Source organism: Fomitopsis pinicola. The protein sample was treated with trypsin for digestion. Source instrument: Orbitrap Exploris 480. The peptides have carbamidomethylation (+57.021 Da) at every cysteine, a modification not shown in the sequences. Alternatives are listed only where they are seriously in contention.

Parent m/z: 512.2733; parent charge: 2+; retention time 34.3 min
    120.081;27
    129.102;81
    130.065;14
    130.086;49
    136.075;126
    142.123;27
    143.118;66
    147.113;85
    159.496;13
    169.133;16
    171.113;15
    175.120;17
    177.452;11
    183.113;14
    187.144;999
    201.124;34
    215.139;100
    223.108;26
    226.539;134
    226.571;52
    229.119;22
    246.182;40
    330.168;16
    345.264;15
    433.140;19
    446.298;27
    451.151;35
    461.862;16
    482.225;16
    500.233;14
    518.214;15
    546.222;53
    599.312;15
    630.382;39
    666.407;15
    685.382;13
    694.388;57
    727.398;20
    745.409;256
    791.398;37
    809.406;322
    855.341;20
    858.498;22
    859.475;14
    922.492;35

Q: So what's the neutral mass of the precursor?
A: 1022.532 Da, from (m/z − 1.00728) × 2.

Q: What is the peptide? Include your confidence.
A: TLDTM[Oxidation]SLVK
Match confidence: firm, 99%

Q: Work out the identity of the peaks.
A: [(187.144, "a2"), (809.406, "y7"), (745.409, "y7-CH4SO"), (215.139, "b2"), (147.113, "y1"), (129.102, "y1-H2O"), (130.086, "y1-NH3"), (246.182, "y2"), (630.382, "y6-CH4SO"), (791.398, "y7-H2O"), (922.492, "y8"), (451.151, "internal DTM[Oxidation]S"), (201.124, "internal SL"), (446.298, "y4"), (858.498, "y8-CH4SO"), (229.119, "internal LD"), (330.168, "b3"), (183.113, "internal SL-H2O")]

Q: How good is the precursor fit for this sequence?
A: Against the calculated m/z of 512.2732, the error is +0.2 ppm.

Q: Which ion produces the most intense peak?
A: mz=187.144; ion=a2; description=the first 2 residues (TL), charge 1+, minus CO